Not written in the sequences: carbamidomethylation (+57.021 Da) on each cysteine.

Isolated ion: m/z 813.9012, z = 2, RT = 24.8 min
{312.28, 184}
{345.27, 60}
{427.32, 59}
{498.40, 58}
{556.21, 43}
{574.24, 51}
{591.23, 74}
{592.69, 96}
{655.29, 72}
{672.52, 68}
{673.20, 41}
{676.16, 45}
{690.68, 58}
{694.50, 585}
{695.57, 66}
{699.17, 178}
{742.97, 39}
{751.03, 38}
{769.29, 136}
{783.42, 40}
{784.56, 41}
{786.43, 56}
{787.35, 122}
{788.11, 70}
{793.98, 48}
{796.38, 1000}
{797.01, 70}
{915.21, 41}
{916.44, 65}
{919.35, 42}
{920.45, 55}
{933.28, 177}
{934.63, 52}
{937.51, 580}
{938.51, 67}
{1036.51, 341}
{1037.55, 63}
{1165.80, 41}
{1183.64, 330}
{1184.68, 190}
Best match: TENVFVNEPVADHR (almost certain)
Modified residues: none
Elemental formula: C70H107N21O24
Calculated mass: 1625.7798 Da
Share of listed intensity explained: 61%
Cleavages seen: 8 of 13
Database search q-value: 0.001
Protein: Trans sialidase, putative (Tb05.29K2.440, Q57VW9)
Position in protein: 135-148
Species: Trypanosoma brucei
Observed mass: 1625.788 Da
Stretches of unproven order: T1-E2, N7-E8, P9-V10, A11-D12, H13-R14
Fragment assignments: 312.28 y2 | 345.27 b3 | 498.40 y4 | 574.24 b5-NH3 | 591.23 b5 | 592.69 y10 2+ | 672.52 b6-H2O | 694.50 y6 | 695.57 y6 M+1 | 699.17 y12 2+ | 786.43 b7-H2O | 787.35 b7-NH3 | 916.44 b8-NH3 | 920.45 y8-NH3 | 937.51 y8 | 938.51 y8 M+1 | 1036.51 y9 | 1037.55 y9 M+1 | 1165.80 y10-H2O | 1183.64 y10 | 1184.68 y10 M+1

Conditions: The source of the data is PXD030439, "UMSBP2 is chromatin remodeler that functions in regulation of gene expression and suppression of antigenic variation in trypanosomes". Taxon: Trypanosoma brucei. Sample conditions: material: cell lysate; treatment: affinity pull-down with TbUMSBP2 bait; extract: high-salt eluate, SDS-PAGE gel band, tryptic digest. Protein digestion was performed with trypsin. Instrument used: LTQ Orbitrap. Fragmentation used: CID. Fragments were measured at unit resolution, so match them within 0.5 m/z.